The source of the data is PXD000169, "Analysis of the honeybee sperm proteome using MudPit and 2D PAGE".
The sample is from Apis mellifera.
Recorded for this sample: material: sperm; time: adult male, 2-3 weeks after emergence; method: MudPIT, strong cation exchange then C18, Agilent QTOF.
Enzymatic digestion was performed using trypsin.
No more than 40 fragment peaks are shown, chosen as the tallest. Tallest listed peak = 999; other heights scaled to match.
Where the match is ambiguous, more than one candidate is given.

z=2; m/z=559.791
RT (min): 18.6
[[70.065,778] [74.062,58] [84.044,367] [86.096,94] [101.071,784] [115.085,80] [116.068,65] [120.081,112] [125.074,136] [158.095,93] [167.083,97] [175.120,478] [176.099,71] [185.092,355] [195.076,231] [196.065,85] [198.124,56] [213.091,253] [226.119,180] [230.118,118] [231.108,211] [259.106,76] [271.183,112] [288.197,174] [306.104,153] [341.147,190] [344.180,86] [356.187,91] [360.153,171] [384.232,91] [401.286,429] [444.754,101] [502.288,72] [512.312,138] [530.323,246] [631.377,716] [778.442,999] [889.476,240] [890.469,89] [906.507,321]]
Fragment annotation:
y1 +R	175.120
y2 +L	288.197
y3 +L	401.286
y4 +E	530.323
y5 +T	631.377
y6 +F	778.442
y7 +Q	906.507
y8 2+ +P	502.288
b2 +DP	213.091
b3 +Q	341.147
y1-NH3	158.095
y2-NH3	271.183
y4-H2O	512.312
y7-NH3	889.476
y7-H2O 2+	444.754
b2-H2O	195.076
a2	185.092
internal PQ-CO	198.124
internal PQ	226.119
internal TEL	344.180
immonium P	70.065
immonium T	74.062
immonium E-H2O	84.044
immonium L/I	86.096
immonium Q	101.071
immonium F	120.081
y7-NH3 isotope	890.469
Interpretation: DPQFTELLR
Confidence in the match: confident, 99%
Mods: none
Elemental formula: C50H79N13O16
Calculated monoisotopic mass: 1117.5768 Da
From protein: Citrate synthase (410059, A0A7M7R5Z7)
Position in protein: 247-255
Organism: Apis mellifera
Precursor neutral mass: 1117.567 Da
Specificity: one end was not made by the enzyme
Order taken from the database: none